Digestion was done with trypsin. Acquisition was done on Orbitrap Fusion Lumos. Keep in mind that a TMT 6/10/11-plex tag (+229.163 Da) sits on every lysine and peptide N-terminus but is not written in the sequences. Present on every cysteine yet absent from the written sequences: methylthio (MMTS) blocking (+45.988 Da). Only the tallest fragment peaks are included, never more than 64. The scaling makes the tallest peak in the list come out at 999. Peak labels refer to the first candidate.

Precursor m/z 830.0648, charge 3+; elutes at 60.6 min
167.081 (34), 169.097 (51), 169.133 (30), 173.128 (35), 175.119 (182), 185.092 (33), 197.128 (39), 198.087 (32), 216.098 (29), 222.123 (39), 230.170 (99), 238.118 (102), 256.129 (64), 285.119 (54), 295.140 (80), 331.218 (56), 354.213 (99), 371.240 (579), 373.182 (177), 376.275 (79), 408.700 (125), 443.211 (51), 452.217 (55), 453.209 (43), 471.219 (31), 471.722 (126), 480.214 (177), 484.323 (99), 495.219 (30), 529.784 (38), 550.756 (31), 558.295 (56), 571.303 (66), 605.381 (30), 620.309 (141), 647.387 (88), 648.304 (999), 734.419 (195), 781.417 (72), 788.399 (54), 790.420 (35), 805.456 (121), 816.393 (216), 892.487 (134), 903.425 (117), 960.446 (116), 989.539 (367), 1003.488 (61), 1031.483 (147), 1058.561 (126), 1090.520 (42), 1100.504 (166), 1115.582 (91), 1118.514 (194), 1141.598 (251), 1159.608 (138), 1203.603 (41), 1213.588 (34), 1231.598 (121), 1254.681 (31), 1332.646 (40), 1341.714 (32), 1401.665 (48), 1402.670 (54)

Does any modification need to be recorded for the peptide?
Yes, the peptide bears phosphorylation on S13.

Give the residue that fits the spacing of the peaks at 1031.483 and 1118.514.
A residue mass of 87.032, that of serine (S), matches the observed gap of 87.031.

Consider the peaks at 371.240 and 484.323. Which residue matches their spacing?
Observed difference: 113.083. Matching residue: leucine or isoleucine (L/I). Residue mass: 113.084.

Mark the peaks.
175.12 (y1+ +R); 371.24 (y3+ +PV); 484.32 (y4+ +I); 647.39 (y5+ +Y); 734.42 (y6+ +S); 805.46 (y7+ +A); 892.49 (y8+ +S); 989.54 (y9+ +P); 331.22 (b1+ +T); 480.21 (b2+ +C); 648.30 (b4+ +PA); 816.39 (b6+ +PA); 903.43 (b7+ +S); 960.45 (b8+ +G); 1031.48 (b9+ +A); 1118.51 (b10+ +S); 1231.60 (b11+ +L); 1332.65 (b12+ +T); 354.21 (y3-NH3+); 1058.56 (y10-H3PO4+); 529.78 (y10-H3PO4++); 1159.61 (y11-H3PO4+); 1100.50 (b10-H2O+); 1213.59 (b11-H2O+); 1401.67 (b13-H3PO4+); 452.22 (a2+); 620.31 (a4+); 788.40 (a6+); 1003.49 (a9+); 1090.52 (a10+); 1203.60 (a11+); 167.08 (internal-PS-H2O); 169.10 (internal-PA); 169.13 (internal-PV-CO); 185.09 (internal-PS); 197.13 (internal-PV); 198.09 (internal-ASG-H2O); 216.10 (internal-ASG); 238.12 (internal-PAS-H2O); 256.13 (internal-PAS); 471.22 (internal-PASGAS); 230.17 (intact tag); 1402.67 (b13-H3PO4+ iso1)

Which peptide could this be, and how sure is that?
{"TCPAPASGASLTS[Phospho]PSASYIPVR": 0.99}